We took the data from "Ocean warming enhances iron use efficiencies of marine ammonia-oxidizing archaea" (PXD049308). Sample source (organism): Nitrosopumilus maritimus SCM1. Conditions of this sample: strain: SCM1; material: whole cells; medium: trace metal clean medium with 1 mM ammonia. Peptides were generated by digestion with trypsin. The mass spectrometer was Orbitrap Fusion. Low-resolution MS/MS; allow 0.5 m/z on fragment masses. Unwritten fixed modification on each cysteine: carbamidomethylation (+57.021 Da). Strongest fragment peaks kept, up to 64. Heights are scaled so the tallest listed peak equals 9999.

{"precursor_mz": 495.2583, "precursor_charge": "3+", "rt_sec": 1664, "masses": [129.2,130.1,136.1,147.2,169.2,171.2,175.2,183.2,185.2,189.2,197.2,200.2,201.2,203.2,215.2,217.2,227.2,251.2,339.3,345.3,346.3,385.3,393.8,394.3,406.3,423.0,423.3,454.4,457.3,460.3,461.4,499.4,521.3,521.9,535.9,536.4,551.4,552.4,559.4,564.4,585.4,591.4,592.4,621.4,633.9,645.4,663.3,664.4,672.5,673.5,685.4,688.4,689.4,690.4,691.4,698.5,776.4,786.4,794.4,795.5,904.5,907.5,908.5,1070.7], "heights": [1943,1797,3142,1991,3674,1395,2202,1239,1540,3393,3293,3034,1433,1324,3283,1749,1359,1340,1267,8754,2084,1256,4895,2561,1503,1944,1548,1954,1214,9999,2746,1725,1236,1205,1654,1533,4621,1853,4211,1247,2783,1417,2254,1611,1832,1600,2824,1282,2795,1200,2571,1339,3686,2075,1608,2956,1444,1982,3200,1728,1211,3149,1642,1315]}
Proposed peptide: ELAEHTMLVDLGR (99%)
Molecular formula: C63H106N18O21S
Intensity explained: 37%
Species: Nitrosopumilus maritimus
Observed mass: 1482.753 Da
Stretches of unproven order: E1-L2, A3-E4, T6-M7, L11-G12
Fragment ions: 175.2 (y1), 215.2 (a2), 345.3 (y3), 454.4 (b8-18^2), 460.3 (y4), 461.4 (y4 iso1), 521.3 (y9^2), 559.4 (y5), 621.4 (y11^2), 663.3 (b6-18), 664.4 (b6-18 iso1), 672.5 (y6), 673.5 (y6 iso1), 794.4 (b7-18), 795.5 (b7-18 iso1), 904.5 (y8), 907.5 (b8-18), 908.5 (b8-18 iso1)